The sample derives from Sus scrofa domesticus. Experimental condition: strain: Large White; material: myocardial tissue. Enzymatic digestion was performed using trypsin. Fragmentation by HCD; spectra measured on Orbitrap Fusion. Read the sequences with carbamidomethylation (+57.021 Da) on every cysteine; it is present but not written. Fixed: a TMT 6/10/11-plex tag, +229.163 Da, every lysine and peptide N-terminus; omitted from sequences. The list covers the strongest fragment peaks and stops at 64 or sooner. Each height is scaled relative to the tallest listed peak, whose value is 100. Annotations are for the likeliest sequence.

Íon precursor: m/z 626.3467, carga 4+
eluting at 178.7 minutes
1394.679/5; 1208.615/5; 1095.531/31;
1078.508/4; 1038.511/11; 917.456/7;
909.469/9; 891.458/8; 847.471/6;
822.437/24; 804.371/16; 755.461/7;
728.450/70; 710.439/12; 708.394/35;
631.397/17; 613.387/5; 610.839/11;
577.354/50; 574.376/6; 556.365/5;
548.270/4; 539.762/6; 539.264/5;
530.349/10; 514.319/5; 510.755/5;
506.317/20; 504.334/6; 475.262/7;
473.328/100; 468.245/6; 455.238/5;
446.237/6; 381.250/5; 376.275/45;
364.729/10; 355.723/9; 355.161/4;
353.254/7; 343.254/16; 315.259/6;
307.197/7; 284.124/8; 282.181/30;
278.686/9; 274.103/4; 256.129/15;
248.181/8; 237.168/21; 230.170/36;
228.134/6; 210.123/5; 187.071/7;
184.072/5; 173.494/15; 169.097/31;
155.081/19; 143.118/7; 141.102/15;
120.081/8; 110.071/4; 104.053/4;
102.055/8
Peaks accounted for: y(1) +K at 376.275, y(2) +P at 473.328, y(2)++ at 237.168, y(3) +T at 574.376, y(4) +G at 631.397, y(5) +P at 728.450, y(5)++ at 364.729, b(1) +I at 343.254, b(2) +Y at 506.317, b(3) +A at 577.354, b(4) +M at 708.394, b(5) +N at 822.437, b(6) +S at 909.469, b(7) +E at 1038.511, b(8) +G at 1095.531, b(9) +I at 1208.615, b(11) +GE at 1394.679, y(3)-H2O at 556.365, y(3)-H2O++ at 278.686, y(4)-H2O at 613.387, y(4)-H2O++ at 307.197, y(5)-H2O at 710.439, y(5)-H2O++ at 355.723, b(6)-H2O at 891.458, b(8)-NH3 at 1078.508, a(1) at 315.259, PA-CO internal at 141.102, PG internal at 155.081, PA internal at 169.097, EG internal at 187.071, GIG internal at 228.134, PGT internal at 256.129, SEG internal at 274.103, PAL internal at 282.181, GEP internal at 284.124, GEPA internal at 355.161, PALV internal at 381.250, immonium E at 102.055, immonium M at 104.053, tag ion at 230.170
Sequences that fit:
#1 IYAMNSEGIGEPALVPGTPK | 0.99
Mods: only the fixed ones | Elemental formula: C107[13C]8H186N24[15N]2O33S | Theoretical neutral mass: 2501.3605 Da | Error: -1.1 ppm | Intensity explained: 81% | Bond coverage: 15 of 19 | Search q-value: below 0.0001 | Precursor neutral mass: 2501.358 Da | Stretches of unproven order: G10-E11, P12-V15